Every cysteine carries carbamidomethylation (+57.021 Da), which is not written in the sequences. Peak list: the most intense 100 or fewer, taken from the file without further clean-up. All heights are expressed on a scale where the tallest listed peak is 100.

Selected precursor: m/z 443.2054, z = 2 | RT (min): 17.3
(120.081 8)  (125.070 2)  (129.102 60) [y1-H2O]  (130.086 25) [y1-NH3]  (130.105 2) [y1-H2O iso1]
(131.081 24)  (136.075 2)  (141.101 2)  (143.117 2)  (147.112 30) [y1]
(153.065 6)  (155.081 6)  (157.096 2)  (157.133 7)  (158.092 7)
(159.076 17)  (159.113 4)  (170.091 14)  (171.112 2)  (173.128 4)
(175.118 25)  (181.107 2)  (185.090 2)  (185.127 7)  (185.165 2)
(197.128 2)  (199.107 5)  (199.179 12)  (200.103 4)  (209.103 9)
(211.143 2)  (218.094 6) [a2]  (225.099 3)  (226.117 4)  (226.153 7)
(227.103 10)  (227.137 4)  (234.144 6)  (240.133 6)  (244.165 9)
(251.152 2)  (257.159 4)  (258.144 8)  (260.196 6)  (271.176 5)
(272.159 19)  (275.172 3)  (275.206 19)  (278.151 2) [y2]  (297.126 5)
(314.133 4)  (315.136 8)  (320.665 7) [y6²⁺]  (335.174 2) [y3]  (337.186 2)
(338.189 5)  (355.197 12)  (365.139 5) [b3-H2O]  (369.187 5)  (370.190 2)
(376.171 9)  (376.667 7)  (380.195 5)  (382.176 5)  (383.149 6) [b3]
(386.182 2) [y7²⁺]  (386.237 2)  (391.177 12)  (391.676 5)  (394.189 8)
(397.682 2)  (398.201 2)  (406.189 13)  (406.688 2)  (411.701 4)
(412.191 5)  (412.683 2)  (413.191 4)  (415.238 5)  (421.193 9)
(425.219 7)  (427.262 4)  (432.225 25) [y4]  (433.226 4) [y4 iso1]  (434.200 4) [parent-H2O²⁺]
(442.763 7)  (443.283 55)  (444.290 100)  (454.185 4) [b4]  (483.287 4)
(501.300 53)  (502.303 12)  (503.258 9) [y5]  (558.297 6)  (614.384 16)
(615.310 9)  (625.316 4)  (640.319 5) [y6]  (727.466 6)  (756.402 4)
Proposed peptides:
1. NMHAPGMK	0.99
Calculated mass: 884.3997 Da | Explained intensity: 21% | Bond coverage: 7 of 7 | Species: Mus musculus | Residues whose order the peaks leave open: none

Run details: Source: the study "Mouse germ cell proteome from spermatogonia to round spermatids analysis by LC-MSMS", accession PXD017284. The sample is from Mus musculus. Sample conditions: material: male germ cells; fraction: fraction 2. The digest was prepared with trypsin. Peptides were fragmented with HCD and the spectra were recorded on Q Exactive HF.